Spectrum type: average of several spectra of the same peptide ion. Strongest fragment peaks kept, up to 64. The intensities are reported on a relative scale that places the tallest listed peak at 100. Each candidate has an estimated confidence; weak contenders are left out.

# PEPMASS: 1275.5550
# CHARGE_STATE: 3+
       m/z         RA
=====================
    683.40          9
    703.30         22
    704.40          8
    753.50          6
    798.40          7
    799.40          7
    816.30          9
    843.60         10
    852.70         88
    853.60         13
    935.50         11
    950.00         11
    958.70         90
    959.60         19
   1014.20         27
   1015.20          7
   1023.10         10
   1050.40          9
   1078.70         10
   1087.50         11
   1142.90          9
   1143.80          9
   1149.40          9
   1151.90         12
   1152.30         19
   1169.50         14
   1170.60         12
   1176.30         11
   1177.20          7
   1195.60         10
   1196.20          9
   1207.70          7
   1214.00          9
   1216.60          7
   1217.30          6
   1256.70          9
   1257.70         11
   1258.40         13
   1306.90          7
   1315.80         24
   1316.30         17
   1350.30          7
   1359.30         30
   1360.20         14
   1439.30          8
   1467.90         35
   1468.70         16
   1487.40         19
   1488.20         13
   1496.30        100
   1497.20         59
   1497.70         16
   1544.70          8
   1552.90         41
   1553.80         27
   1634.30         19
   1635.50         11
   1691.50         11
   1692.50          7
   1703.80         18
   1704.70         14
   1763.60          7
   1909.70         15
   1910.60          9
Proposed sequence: EGLGSNYLGGC[Carbamidomethyl]SPTEEEEPDPTNLEVDHDFFQNK
Posterior probability: 99%
Intensity explained: 62%; Backbone bonds with an ion: 20 of 33
Fragment ions: 683.40: y5; 703.30: b7-H2O; 704.40: b7-H2O 13C; 753.50: y12 2+; 798.40: y6; 816.30: b8-H2O; 852.70: y14 2+; 935.50: y7; 958.70: y16 2+; 1014.20: y17-H2O 2+; 1023.10: y17 2+; 1050.40: y8; 1078.70: y18-H2O 2+; 1087.50: y18 2+; 1149.40: y9; 1152.30: y19 2+; 1195.60: b12; 1216.60: y20 2+; 1315.80: y22 2+; 1350.30: y23-H2O 2+; 1359.30: y23 2+; 1439.30: y24 2+; 1467.90: y25 2+; 1496.30: y26 2+; 1552.90: y27 2+; 1634.30: y28 2+; 1691.50: y29 2+; 1703.80: y14; 1704.70: y14 13C; 1909.70: b18; 1910.60: b18 13C

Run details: The sample originates from Rattus norvegicus. Note that fragmentation was by CID. Low-resolution MS/MS; allow 0.5 m/z on fragment masses.